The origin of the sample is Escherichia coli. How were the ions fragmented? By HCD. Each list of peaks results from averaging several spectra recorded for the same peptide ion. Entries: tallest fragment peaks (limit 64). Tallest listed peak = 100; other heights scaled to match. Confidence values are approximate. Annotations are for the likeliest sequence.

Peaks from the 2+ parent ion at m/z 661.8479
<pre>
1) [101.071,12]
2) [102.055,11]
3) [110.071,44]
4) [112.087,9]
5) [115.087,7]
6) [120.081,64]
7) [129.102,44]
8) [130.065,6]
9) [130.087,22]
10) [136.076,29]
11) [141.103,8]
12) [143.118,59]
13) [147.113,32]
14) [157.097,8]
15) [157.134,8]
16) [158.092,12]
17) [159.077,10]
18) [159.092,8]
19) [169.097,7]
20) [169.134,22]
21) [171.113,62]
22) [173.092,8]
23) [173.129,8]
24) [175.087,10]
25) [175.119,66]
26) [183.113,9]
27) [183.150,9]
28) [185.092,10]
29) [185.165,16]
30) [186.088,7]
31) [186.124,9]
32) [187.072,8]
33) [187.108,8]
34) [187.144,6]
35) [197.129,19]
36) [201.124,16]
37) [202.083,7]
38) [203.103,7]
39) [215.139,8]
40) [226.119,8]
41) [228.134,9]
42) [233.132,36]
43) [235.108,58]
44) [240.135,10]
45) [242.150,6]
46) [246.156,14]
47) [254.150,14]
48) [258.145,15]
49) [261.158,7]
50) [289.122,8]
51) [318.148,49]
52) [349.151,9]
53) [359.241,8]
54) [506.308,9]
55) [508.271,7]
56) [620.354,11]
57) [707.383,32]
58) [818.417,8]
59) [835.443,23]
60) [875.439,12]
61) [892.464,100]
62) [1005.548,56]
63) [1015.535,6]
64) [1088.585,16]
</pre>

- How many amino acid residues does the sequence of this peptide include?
  Residues: 12.

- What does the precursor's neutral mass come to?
  Result 1321.681 Da; calc: (m/z − 1.00728) × 2.

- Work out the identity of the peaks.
  175.119 [y1+], 246.156 [y2+], 359.241 [y3+], 506.308 [y4+], 620.354 [y5+], 707.383 [y6+], 835.443 [y7+], 892.464 [y8+], 1005.548 [y9+], 171.113 [b2+], 318.148 [b3+], 158.092 [y1-NH3+], 818.417 [y7-NH3+], 875.439 [y8-NH3+], 1088.585 [y10-CH4SO+], 254.150 [b3-CH4SO+], 143.118 [a2+], 186.088 [internal GQ], 202.083 [internal SN], 261.158 [internal FL], 349.151 [internal SNF], 101.071 [imm(Q)], 112.087 [imm(R-NH3)], 120.081 [imm(F)]

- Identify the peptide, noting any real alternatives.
  - GIM[Oxidation]LGQSNFLAR, probability 99%

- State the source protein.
  Acyl-coenzyme A dehydrogenase (fadE, Q47146), residues 474 to 485.

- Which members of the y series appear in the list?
  y1, y2, y3, y4, y5, y6, y7, y8 and y9.